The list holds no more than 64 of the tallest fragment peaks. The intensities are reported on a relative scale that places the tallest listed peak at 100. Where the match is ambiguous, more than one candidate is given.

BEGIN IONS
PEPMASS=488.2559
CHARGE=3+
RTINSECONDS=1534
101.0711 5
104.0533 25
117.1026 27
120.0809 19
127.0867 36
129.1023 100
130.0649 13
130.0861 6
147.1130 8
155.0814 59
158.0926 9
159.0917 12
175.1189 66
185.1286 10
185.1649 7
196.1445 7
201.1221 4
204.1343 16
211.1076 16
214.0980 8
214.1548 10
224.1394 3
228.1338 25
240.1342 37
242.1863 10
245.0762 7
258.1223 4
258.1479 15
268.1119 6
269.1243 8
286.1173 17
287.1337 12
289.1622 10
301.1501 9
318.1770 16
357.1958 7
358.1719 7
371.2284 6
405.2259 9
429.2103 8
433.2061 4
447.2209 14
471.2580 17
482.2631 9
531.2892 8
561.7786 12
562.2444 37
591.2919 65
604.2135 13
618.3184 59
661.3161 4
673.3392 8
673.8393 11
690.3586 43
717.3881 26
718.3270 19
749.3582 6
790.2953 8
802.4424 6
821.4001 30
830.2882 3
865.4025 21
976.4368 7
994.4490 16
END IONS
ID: VQLKEFGVDENGK
Confidence: 99%
Alternative assignments: none
Elemental formula: C64H103N17O22 | Error: -0.3 ppm | Share of listed intensity explained: 40% | Cleavages seen: 11 of 12 | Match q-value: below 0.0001 | From protein: 30S ribosomal protein S1 (CCNA_03702, A0A0H3CCW5) | Protein positions: 57-69 | Species: Caulobacter vibrioides | Precursor neutral mass: 1461.746 Da | Residues the ladder does not order: V1-Q2
Peak annotations:
129.10 → y1-H2O
618.32 → y11(2+)
562.24 → y5
228.13 → b2
865.40 → y8
718.33 → y7
120.08 → Imm-F
204.13 → y2
318.18 → y3
211.11 → b2-NH3
994.45 → y9
447.22 → y4
561.78 → y10(2+)
673.84 → y12-NH3(2+)
301.15 → y3-NH3
673.34 → y12-H2O(2+)
147.11 → y1
429.21 → y4-H2O
976.44 → y9-H2O
802.44 → b7
371.23 → internal LKE
130.09 → y1-NH3
101.07 → Imm-Q
661.32 → y6
433.21 → y8(2+)

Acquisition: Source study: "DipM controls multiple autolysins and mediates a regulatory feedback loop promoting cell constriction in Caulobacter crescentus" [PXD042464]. The sample was obtained from Caulobacter vibrioides. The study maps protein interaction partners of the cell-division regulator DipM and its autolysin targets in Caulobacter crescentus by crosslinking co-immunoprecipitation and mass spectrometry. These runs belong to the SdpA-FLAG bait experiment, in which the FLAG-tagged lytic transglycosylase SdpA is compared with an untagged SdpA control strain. Proteins were cut into peptides with trypsin. Tandem mass spectra were obtained on Q Exactive Plus by means of HCD fragmentation.